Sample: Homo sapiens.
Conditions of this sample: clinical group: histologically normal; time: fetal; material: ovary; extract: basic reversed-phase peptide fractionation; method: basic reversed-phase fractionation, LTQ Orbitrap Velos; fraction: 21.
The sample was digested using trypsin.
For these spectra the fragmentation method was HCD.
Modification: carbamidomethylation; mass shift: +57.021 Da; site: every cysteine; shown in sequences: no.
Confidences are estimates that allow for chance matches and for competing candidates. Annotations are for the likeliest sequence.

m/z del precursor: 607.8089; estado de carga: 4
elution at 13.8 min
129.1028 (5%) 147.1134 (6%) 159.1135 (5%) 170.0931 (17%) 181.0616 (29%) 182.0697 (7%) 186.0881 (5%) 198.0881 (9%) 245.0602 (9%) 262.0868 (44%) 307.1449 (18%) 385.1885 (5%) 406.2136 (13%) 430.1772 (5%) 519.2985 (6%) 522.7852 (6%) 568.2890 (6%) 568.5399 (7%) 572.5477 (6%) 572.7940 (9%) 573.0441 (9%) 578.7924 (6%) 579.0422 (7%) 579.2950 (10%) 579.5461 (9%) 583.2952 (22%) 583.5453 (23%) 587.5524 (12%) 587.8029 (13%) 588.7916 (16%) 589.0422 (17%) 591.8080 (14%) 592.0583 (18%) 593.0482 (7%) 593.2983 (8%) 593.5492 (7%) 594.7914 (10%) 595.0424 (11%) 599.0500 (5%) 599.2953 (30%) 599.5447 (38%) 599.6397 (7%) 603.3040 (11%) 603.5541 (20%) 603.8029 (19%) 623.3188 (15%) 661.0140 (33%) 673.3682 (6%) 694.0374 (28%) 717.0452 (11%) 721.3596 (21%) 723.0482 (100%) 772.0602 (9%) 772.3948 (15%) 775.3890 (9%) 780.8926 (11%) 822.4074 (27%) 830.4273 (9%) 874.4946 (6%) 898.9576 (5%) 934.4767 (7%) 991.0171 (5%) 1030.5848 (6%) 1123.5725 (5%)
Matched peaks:
147.1134 y1+
307.1449 y2+
406.2136 y3+
519.2985 y4+
721.3596 y6+
822.4074 y7+
1123.5725 y10+
780.8926 y14++
830.4273 y15++
898.9576 y16++
599.6397 y16+++
934.4767 y17++
623.3188 y17+++
991.0171 y18++
661.0140 y18+++
694.0374 y19+++
723.0482 y20+++
772.0602 y21+++
579.2950 y21++++
262.0868 b2+
385.1885 b7++
129.1028 y1-H2O+
198.0881 b2-CH4SO+
245.0602 b2-NH3+
430.1772 b4-H2O+
591.8080 parent-CH4SO++++
603.3040 parent-H2O++++
603.5541 parent-NH3++++
579.5461 y21++++ 13C
592.0583 parent-CH4SO++++ 13C
603.8029 parent-NH3++++ 13C
772.3948 y21+++ 13C
What it could be: {"NM[Oxidation]SVIAHVDHGKSTLTDSLVCK": "firm, 99%"}
Modifications: oxidation on M2
Molecular formula: C101H170N30O35S2
Matched intensity: 58%
Protein match: Elongation factor 2 (EEF2, P13639)
Order not fixed by the main ion series: D9-K12, S13-L15, D17-S18